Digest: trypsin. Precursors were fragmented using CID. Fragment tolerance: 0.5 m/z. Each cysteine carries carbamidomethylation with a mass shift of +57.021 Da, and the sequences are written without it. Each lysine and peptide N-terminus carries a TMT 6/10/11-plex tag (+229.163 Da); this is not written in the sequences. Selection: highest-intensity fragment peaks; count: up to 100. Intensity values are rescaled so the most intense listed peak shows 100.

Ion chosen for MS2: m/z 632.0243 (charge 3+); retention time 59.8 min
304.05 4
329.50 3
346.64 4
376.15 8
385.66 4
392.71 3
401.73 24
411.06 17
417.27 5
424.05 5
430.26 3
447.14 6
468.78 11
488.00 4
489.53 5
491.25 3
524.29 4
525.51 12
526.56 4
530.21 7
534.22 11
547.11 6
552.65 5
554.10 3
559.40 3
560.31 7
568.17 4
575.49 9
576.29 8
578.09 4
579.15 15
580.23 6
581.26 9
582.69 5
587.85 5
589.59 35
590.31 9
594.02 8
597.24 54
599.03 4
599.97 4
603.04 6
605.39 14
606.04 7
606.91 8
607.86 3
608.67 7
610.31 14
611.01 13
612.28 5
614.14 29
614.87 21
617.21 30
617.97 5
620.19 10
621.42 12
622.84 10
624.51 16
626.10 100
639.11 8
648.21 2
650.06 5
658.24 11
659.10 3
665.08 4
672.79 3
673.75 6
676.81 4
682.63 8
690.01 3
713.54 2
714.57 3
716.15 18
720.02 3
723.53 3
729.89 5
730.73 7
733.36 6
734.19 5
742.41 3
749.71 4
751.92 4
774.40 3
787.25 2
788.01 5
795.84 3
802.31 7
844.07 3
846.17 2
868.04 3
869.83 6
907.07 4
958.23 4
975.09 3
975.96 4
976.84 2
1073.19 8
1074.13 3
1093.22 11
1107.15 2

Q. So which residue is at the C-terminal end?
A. Arginine [R].

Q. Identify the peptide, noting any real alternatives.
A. VLHLEDNQVSIIER, confident, 99%

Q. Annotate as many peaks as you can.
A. y2 (304.05); y4 (530.21); y5 (617.21); y6 (716.15); y11^2 (658.24); b3 (579.15); b5^2 (411.06); b6^2 (468.78); b7^2 (525.51); b8^2 (589.59); b9^2 (639.11); b10^2 (682.63); b8-NH3^2 or b8-H2O^2 (581.26); precursor-H2O^3 (626.10); b3 13C (580.23)

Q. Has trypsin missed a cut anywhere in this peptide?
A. Count: 0.

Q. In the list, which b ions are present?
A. b3, b5, b6, b7, b8, b9 and b10.

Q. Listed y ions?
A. y2, y4, y5, y6 and y11.

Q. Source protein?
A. Slit homolog 3 protein (Slit3, Q9WVB4), residues 89 to 102.